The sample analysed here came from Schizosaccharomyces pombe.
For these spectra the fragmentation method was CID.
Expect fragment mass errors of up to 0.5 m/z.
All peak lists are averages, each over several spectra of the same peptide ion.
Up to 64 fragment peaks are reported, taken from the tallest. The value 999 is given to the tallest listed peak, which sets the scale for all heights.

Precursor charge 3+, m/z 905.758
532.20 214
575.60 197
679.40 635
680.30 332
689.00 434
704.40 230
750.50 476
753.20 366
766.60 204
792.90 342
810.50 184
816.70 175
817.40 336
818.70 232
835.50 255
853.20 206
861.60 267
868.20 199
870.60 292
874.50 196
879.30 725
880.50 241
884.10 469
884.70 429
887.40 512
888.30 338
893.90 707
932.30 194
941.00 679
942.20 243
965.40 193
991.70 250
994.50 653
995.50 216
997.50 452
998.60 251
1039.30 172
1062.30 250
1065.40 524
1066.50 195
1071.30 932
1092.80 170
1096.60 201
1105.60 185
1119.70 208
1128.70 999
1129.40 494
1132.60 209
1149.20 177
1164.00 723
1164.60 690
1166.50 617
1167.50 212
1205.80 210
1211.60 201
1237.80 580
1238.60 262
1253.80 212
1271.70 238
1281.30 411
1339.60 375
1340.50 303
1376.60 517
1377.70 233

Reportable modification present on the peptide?
Yes. Reportable: oxidation on M10.

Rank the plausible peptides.
GPSFADFLNM(+15.99)DKPLTADEAFELDR
Match confidence: near certain, 99%

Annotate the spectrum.
532.20 = y4 | 679.40 = y5 | 750.50 = y6 | 879.30 = y7 | 994.50 = y8 | 1065.40 = y9 | 1166.50 = y10 | 1376.60 = y12 | 689.00 = y12++ | 753.20 = y13++ | 810.50 = y14++ | 884.10 = y15++ | 941.00 = y16++ | 997.50 = y17++ | 1071.30 = y18++ | 1128.70 = y19++ | 1164.00 = y20++ | 1237.80 = y21++ | 1281.30 = y22++ | 835.50 = b8 | 1096.60 = b10 | 1211.60 = b11 | 1339.60 = b12 | 861.60 = b16++ | 1092.80 = b20++ | 1119.70 = y19-H2O++ | 766.60 = b14-H2O++ | 680.30 = y5 isotope | 995.50 = y8 isotope | 1066.50 = y9 isotope | 1167.50 = y10 isotope | 1340.50 = b12 isotope | 1377.70 = y12 isotope